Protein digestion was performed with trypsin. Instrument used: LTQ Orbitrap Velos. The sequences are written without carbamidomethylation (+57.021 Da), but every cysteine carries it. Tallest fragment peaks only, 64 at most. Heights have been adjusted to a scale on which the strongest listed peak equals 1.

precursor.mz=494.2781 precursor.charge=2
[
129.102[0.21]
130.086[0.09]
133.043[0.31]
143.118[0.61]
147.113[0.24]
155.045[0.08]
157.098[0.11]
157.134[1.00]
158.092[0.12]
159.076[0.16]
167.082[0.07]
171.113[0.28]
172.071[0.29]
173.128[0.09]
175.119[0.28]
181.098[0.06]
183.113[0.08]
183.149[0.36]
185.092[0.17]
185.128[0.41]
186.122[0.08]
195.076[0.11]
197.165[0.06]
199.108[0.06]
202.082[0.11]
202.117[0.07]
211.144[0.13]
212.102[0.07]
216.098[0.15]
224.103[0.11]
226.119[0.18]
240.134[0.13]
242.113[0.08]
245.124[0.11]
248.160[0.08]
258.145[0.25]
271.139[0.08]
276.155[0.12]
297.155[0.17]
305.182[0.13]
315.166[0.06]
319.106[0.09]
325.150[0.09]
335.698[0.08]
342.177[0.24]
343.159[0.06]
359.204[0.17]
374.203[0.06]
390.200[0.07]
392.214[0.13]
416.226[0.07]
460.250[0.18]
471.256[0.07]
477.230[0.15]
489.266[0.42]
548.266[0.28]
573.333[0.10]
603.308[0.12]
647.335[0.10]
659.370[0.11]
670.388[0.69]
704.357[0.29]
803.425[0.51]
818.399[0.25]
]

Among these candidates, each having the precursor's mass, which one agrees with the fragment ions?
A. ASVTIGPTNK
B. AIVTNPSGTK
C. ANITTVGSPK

Pick B, AIVTNPSGTK.

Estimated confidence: high
Ion assignments: 147.113 is y_1, 248.160 is y_2, 305.182 is y_3, 392.214 is y_4, 489.266 is y_5, 603.308 is y_6, 704.357 is y_7, 803.425 is y_8, 185.128 is b_2, 129.102 is y_1-H2O, 130.086 is y_1-NH3, 374.203 is y_4-H2O, 471.256 is y_5-H2O, 157.134 is a_2, 224.103 is int. PSG-H2O, 242.113 is int. PSG, 297.155 is int. VTN-H2O, 315.166 is int. VTN, 343.159 is int. PSGT